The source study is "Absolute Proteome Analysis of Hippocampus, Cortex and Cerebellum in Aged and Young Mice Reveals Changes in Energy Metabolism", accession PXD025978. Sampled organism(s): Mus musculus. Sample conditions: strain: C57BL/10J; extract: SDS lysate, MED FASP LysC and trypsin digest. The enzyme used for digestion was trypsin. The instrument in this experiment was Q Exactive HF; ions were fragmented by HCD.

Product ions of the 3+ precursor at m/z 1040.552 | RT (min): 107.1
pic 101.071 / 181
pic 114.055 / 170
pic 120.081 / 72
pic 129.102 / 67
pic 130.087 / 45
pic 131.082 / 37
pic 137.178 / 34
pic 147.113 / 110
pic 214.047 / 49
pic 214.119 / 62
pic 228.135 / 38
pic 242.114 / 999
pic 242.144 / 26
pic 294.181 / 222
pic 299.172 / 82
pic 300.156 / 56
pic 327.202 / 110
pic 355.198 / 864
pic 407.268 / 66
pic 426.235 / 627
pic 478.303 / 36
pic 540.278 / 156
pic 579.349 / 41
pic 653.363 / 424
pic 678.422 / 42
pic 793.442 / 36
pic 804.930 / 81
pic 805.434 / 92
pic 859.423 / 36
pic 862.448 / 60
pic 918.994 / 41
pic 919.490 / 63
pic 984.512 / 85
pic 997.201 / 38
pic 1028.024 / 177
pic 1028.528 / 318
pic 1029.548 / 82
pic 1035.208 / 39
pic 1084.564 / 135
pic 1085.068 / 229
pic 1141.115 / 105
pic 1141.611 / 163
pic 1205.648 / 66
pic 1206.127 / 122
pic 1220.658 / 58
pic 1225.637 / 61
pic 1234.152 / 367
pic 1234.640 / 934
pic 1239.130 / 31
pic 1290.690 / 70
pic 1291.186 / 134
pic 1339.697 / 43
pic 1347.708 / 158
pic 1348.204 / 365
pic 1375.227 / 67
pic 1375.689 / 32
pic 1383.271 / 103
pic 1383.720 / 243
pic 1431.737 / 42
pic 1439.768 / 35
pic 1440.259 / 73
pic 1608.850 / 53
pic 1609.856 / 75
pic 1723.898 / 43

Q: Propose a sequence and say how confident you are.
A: (ac)-AQLANIGELLSMLDSSTLGVRDDVTAIFK (prob. 99%)

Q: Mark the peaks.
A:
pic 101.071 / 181 Imm-Q
pic 114.055 / 170 b1
pic 120.081 / 72 Imm-F
pic 129.102 / 67 y1-H2O
pic 130.087 / 45 y1-NH3
pic 131.082 / 37 n/a
pic 137.178 / 34 n/a
pic 147.113 / 110 y1
pic 214.047 / 49 n/a
pic 214.119 / 62 a2
pic 228.135 / 38 internal-NI
pic 242.114 / 999 b2
pic 242.144 / 26 n/a
pic 294.181 / 222 y2
pic 299.172 / 82 internal-LAN
pic 300.156 / 56 internal-IGE
pic 327.202 / 110 a3
pic 355.198 / 864 b3
pic 407.268 / 66 y3
pic 426.235 / 627 b4
pic 478.303 / 36 y4
pic 540.278 / 156 b5
pic 579.349 / 41 y5
pic 653.363 / 424 b6
pic 678.422 / 42 y6
pic 793.442 / 36 y7
pic 804.930 / 81 y15²⁺
pic 805.434 / 92 y15²⁺ iso1
pic 859.423 / 36 n/a
pic 862.448 / 60 y16²⁺
pic 918.994 / 41 y17²⁺
pic 919.490 / 63 y17²⁺ iso1
pic 984.512 / 85 y18²⁺
pic 997.201 / 38 n/a
pic 1028.024 / 177 y19²⁺
pic 1028.528 / 318 y19²⁺ iso1
pic 1029.548 / 82 n/a
pic 1035.208 / 39 n/a
pic 1084.564 / 135 y20²⁺
pic 1085.068 / 229 y20²⁺ iso1
pic 1141.115 / 105 y21²⁺
pic 1141.611 / 163 y21²⁺ iso1
pic 1205.648 / 66 y22²⁺
pic 1206.127 / 122 n/a
pic 1220.658 / 58 y11
pic 1225.637 / 61 y23-NH3²⁺
pic 1234.152 / 367 y23²⁺
pic 1234.640 / 934 n/a
pic 1239.130 / 31 n/a
pic 1290.690 / 70 y24²⁺
pic 1291.186 / 134 y24²⁺ iso1
pic 1339.697 / 43 n/a
pic 1347.708 / 158 y25²⁺
pic 1348.204 / 365 b26-H2O²⁺
pic 1375.227 / 67 n/a
pic 1375.689 / 32 n/a
pic 1383.271 / 103 n/a
pic 1383.720 / 243 n/a
pic 1431.737 / 42 n/a
pic 1439.768 / 35 y27²⁺
pic 1440.259 / 73 y27²⁺ iso1
pic 1608.850 / 53 y15
pic 1609.856 / 75 y15 iso1
pic 1723.898 / 43 y16